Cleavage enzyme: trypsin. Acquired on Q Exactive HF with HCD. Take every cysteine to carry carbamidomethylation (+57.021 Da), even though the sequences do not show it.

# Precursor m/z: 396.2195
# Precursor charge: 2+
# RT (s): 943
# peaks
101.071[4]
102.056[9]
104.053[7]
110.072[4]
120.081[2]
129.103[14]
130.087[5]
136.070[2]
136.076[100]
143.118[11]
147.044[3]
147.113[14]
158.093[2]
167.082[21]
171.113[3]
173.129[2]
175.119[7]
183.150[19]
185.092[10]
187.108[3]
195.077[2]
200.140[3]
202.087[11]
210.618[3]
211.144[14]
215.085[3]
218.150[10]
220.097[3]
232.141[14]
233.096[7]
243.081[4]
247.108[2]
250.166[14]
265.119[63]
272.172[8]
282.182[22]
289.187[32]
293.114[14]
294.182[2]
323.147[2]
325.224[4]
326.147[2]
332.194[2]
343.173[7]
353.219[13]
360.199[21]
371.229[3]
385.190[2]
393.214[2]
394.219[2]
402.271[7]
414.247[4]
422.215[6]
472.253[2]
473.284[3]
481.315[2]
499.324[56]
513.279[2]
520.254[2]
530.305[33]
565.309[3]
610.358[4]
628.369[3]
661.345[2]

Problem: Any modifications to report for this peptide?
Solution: Nope.

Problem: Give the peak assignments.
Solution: 147.113 = y1, 218.150 = y2, 289.187 = y3, 402.271 = y4, 499.324 = y5, 250.166 = y5 2+, 628.369 = y6, 293.114 = b2, 129.103 = y1-H2O, 130.087 = y1-NH3, 200.140 = y2-H2O, 610.358 = y6-H2O, 265.119 = a2, 183.150 = int. PI-CO, 211.144 = int. PI, 282.182 = int. PIA, 353.219 = int. PIAA, 102.056 = immonium E, 136.076 = immonium Y

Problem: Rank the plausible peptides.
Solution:
1) YEPIAAK: confident, 99%

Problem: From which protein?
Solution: Aminopeptidase (LOC116307796, A0A6P8J852, Actinia tenebrosa), residues 680 to 686.

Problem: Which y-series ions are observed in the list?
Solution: y1, y2, y3, y4, y5 and y6.